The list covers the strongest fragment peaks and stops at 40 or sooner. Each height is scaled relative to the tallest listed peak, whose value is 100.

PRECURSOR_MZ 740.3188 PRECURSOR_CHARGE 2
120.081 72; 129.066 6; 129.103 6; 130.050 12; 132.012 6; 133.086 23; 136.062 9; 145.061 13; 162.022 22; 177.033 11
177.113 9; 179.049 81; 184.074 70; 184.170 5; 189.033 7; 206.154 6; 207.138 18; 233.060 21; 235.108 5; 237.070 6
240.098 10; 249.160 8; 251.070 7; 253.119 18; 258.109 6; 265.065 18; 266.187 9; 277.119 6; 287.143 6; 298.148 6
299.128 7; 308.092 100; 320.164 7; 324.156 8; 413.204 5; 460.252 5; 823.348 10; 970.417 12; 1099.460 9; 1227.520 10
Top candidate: PPEPGEESFEQFS (confidence 90%)
Modified residues: none | Elemental formula: C66H90N14O25 | Theoretical neutral mass: 1478.6202 Da | Precursor error: +2.0 ppm | Intensity explained: 21% | Backbone bonds with an ion: 5 of 12 | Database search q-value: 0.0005 | Protein match: Alanine aminotransferase 2 (Gpt2, Q8BGT5) | Protein's organism: Mus musculus | Measured neutral mass: 1478.623 Da
Interpreted peaks:
120.081 72 imm. F; 129.066 6 unassigned; 129.103 6 unassigned; 130.050 12 unassigned; 132.012 6 unassigned; 133.086 23 unassigned; 136.062 9 unassigned; 145.061 13 unassigned; 162.022 22 unassigned; 177.033 11 unassigned
177.113 9 unassigned; 179.049 81 unassigned; 184.074 70 unassigned; 184.170 5 unassigned; 189.033 7 unassigned; 206.154 6 unassigned; 207.138 18 unassigned; 233.060 21 unassigned; 235.108 5 y2-H2O; 237.070 6 unassigned
240.098 10 unassigned; 249.160 8 unassigned; 251.070 7 unassigned; 253.119 18 y2; 258.109 6 unassigned; 265.065 18 unassigned; 266.187 9 unassigned; 277.119 6 unassigned; 287.143 6 unassigned; 298.148 6 unassigned
299.128 7 unassigned; 308.092 100 unassigned; 320.164 7 unassigned; 324.156 8 b3; 413.204 5 unassigned; 460.252 5 unassigned; 823.348 10 b8; 970.417 12 b9; 1099.460 9 b10; 1227.520 10 b11

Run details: The sample is from Mus musculus. Sample conditions: material: liver; strain: C57BL/KS; genotype: Lepr db/+; health: lean control; time: age 15 weeks. The samples were not digested with a protease. Method used for fragmentation: HCD.